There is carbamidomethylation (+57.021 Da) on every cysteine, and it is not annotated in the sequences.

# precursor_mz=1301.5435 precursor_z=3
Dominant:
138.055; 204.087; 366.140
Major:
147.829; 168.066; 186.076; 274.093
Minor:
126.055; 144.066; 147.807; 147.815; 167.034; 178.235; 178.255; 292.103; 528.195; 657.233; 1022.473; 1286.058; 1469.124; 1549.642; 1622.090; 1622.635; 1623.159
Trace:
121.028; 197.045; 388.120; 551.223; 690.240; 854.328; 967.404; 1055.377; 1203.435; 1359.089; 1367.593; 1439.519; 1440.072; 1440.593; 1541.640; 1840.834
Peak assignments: 138.055 = ox HexNAc fragment, 144.066 = ox HexNAc fragment, 168.066 = ox HexNAc-2H2O, 186.076 = ox HexNAc-H2O, 204.087 = ox HexNAc, 366.140 = ox HexHexNAc, 528.195 = ox Hex2HexNAc, 551.223 = y4, 854.328 = y7, 967.404 = y8, 1022.473 = Y1++, 1286.058 = Y4++
Suggested sequence: YLPVNSSLLTSDCSER, glycosylated (about 2061 Da of glycan, composition uncertain), taking the precursor as the M+1 isotope peak
Assignment confidence: probable
Measured neutral mass: 3901.609 Da

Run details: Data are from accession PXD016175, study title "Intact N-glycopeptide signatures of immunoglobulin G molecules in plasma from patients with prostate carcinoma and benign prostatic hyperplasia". The sample under study is from Homo sapiens. Experimental condition: material: blood plasma, purified IgG; clinical group: prostate carcinoma; extract: HILIC N-glycopeptide enrichment. Enzymatic digestion was performed using trypsin. Data were collected with HCD fragmentation on Orbitrap Fusion Lumos.